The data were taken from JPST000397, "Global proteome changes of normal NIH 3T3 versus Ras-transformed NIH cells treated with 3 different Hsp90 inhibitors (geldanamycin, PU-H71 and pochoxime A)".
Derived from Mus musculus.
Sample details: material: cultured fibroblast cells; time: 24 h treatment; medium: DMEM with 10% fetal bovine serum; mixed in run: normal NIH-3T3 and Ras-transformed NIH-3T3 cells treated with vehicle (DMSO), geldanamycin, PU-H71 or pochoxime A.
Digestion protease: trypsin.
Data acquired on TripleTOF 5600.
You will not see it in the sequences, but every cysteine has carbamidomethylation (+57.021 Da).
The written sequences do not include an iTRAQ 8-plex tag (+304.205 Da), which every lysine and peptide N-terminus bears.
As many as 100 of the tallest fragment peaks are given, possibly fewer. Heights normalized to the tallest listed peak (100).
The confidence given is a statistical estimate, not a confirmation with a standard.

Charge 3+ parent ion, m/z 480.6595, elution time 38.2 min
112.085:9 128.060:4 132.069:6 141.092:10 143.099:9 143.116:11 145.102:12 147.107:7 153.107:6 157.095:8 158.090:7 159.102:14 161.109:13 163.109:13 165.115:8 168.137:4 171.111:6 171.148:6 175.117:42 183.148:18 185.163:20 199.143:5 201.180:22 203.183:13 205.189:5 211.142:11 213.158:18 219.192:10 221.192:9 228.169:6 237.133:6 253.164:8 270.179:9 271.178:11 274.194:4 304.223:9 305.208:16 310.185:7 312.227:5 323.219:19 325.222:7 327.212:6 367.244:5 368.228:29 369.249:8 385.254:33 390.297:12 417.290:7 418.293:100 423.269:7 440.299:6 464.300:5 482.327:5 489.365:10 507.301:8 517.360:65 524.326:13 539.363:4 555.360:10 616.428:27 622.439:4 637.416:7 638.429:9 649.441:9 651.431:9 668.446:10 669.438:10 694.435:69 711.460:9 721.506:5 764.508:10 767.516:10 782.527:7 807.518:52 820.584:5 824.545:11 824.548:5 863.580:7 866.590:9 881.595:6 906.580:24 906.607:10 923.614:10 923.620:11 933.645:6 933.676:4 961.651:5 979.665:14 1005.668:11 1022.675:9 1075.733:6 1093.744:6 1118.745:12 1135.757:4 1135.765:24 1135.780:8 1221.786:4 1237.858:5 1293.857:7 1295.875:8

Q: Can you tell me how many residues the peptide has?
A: A total of 10 residues.

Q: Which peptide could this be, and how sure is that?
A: LVVLGIRPIR, confident

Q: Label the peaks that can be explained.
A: y1 at 175.117, y3 at 385.254, y4 2+ at 271.178, y6 at 711.460, y7 at 824.548, y8 at 923.614, y9 at 1022.675, b1 at 418.293, b2 at 517.360, b3 at 616.428, y1-NH3 at 158.090, y3-H2O at 367.244, y3-NH3 at 368.228, y4-NH3 at 524.326, y5-NH3 at 637.416, y6-NH3 at 694.435, y7-NH3 at 807.518, y8-NH3 at 906.580, b6-H2O at 881.595, a1 at 390.297, a2 at 489.365, int LG-CO at 143.116, int LG at 171.111, int VV-CO at 171.148, int PI-CO at 183.148, int VL-CO at 185.163, int VV at 199.143, int PI at 211.142, int VL at 213.158, int VLG at 270.179, int VVL at 312.227, int GIR at 327.212, int VVLG at 369.249, immonium R-NH3 at 112.085, intact tag at 305.208

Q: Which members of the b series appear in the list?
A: b1, b2 and b3.

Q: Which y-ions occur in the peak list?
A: y1, y3, y4, y6, y7, y8 and y9.

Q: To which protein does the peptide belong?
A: Regulator of nonsense transcripts 1 (Upf1, Q9EPU0), residues 694 to 703.

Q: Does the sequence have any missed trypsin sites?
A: None were missed.